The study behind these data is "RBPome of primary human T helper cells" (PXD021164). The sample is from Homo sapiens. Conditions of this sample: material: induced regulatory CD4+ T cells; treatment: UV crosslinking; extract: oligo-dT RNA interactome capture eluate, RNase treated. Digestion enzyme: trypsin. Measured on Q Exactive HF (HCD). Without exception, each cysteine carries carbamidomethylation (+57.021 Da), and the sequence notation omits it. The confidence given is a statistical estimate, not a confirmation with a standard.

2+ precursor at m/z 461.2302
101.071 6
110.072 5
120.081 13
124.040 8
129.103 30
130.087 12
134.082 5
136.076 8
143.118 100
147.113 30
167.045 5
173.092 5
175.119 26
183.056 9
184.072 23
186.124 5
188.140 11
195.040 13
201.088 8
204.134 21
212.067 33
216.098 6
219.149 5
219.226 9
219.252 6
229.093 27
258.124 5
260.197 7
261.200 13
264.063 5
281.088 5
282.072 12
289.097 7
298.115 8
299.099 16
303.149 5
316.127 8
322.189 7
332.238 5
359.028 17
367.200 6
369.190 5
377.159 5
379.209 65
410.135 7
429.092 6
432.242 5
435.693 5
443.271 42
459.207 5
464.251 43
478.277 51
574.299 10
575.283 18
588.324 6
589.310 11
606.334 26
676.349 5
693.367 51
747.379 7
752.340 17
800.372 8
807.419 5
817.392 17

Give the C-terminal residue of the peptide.
R, that is, arginine.

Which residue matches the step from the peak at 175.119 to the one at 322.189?
Difference 147.070, in line with phenylalanine (F) (residue mass 147.068).

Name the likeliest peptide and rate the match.
NNSQVGFR (confident)

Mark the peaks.
175.12 → y1
322.19 → y2
379.21 → y3
478.28 → y4
606.33 → y5
693.37 → y6
229.09 → b2
316.13 → b3
589.31 → y5-NH3
212.07 → b2-NH3
298.12 → b3-H2O
299.10 → b3-NH3
101.07 → imm(Q)
120.08 → imm(F)

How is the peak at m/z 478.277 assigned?
Assignment for m/z 478.277: y4, i.e. the last 4 residues (VGFR), charge 1+.

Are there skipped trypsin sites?
Missed sites: 0.